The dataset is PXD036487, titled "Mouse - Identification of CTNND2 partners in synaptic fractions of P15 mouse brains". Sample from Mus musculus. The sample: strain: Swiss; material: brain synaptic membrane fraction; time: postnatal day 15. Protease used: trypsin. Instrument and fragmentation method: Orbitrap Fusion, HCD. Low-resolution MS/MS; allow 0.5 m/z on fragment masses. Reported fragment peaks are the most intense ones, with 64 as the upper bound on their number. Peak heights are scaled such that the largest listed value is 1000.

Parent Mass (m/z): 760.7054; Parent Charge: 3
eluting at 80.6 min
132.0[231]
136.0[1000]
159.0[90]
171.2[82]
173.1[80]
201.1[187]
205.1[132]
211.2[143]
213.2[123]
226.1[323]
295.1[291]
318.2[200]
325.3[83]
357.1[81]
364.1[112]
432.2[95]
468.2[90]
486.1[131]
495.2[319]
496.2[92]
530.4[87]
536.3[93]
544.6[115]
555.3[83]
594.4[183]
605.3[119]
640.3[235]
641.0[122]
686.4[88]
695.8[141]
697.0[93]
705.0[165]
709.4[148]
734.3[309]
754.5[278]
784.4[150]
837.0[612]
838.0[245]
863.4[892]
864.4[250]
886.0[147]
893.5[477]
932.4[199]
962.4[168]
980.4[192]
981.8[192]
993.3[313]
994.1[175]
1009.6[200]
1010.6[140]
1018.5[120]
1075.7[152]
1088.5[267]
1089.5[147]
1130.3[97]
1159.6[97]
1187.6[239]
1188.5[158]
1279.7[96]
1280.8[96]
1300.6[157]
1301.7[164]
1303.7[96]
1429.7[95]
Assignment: RYGPMEEPQVIEKDLPCYL, 0.99
Theoretical neutral mass: 2279.0966 Da
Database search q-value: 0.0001
From protein: Phospholipid hydroperoxide glutathione peroxidase GPX4 (Gpx4, O70325)
Residues: 179-197
Species: Mus musculus
Ion assignments: 132.0 [y1], 136.0 [imm(Y)], 295.1 [y2], 432.2 [b7 2+], 495.2 [y4], 496.2 [y4 isotope], 544.6 [b9 2+], 594.4 [b10 2+], 605.3 [b5], 709.4 [y12 2+], 734.3 [b6], 837.0 [b14 2+], 863.4 [b7], 864.4 [b7 isotope], 893.5 [b15 2+], 932.4 [a8], 962.4 [y8-H2O], 980.4 [y8], 993.3 [b17 2+], 1088.5 [b9], 1089.5 [b9 isotope], 1187.6 [b10], 1188.5 [b10 isotope], 1300.6 [b11], 1303.7 [y11-NH3], 1429.7 [b12]